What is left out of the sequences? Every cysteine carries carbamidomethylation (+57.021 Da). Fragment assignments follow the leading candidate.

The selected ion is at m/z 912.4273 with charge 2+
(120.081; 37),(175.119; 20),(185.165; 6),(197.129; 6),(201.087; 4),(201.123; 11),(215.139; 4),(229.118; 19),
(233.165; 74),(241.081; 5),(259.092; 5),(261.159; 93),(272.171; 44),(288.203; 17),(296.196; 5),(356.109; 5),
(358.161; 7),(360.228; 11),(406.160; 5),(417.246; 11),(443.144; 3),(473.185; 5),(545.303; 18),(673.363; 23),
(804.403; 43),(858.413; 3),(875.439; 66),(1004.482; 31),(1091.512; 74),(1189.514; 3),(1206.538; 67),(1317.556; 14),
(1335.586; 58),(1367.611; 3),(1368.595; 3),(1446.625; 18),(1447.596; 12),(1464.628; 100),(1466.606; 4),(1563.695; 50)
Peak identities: {"immonium F": 120.081, "y1": 175.119, "EA internal": 201.087, "VE-CO internal": 201.123, "VE internal": 229.118, "a2": 233.165, "EE-H2O internal": 241.081, "EE internal": 259.092, "b2": 261.159, "y2": 288.203, "VEE internal": 358.161, "b3": 360.228, "y3": 417.246, "VEED internal": 473.185, "y4": 545.303, "y5": 673.363, "y6": 804.403, "y7-NH3": 858.413, "y7": 875.439, "y8": 1004.482, "y9": 1091.512, "y10-NH3": 1189.514, "y10": 1206.538, "y11": 1335.586, "y12-H2O": 1446.625, "y12-NH3": 1447.596, "y12": 1464.628, "y13": 1563.695}
Putative IDs:
1. FLVEEDSEAMQQELR (very high)
Formula: C77H122N20O29S
Theoretical neutral mass: 1822.8407 Da
Mass error: -0.4 ppm
From protein: Troponin C type IIIa (TpnCIIIa, A0A7M6W611)
Protein's organism: Apis mellifera
Order not fixed by the main ion series: F1-L2

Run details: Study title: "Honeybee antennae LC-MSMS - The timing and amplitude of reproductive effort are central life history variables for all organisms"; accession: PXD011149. Organism: Apis mellifera. Proteolytic enzyme: trypsin. Instrument used: Q Exactive.